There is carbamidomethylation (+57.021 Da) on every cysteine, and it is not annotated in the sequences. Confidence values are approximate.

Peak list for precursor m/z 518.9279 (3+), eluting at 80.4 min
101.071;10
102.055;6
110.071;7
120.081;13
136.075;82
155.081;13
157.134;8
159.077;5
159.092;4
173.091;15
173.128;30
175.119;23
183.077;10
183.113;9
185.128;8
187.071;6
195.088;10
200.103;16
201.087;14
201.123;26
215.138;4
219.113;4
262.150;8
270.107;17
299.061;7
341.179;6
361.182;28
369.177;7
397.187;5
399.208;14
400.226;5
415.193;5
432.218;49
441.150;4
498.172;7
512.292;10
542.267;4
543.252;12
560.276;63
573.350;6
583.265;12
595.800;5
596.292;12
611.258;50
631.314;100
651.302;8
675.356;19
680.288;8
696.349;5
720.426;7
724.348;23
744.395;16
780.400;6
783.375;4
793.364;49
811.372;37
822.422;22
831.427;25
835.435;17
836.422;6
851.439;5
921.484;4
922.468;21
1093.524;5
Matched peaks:
y1+ 175.119
y3+ 361.182
y4+ 432.218
y5+ 560.276
y6+ 631.314
y7+ 744.395
y8+ 831.427
b2+ 195.088
b4+ 441.150
b5+ 498.172
b6+ 611.258
b7+ 724.348
b8+ 811.372
y4-NH3+ 415.193
y5-H2O+ 542.267
y5-NH3+ 543.252
b8-H2O+ 793.364
b8-H2O++ 397.187
a6+ 583.265
a7+ 696.349
a8+ 783.375
internal-IA-CO 157.134
internal-GE-CO 159.077
internal-LS-CO 173.128
internal-LS-H2O 183.113
internal-IA 185.128
internal-GE 187.071
internal-AQ 200.103
internal-LS 201.123
imm. Q 101.071
imm. E 102.055
imm. H 110.071
Call: GHMDGLLSIAQAGER
ID confidence: confident
PTMs: none | Calculated monoisotopic mass: 1553.7620 Da | Intensity explained: 63% | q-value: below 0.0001 | Precursor neutral mass: 1553.762 Da | Residues whose order the peaks leave open: G1-H2, M3-D4, G13-E14

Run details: Enzyme used for proteolysis: trypsin. MS/MS on Orbitrap Exploris 480, fragmentation by HCD.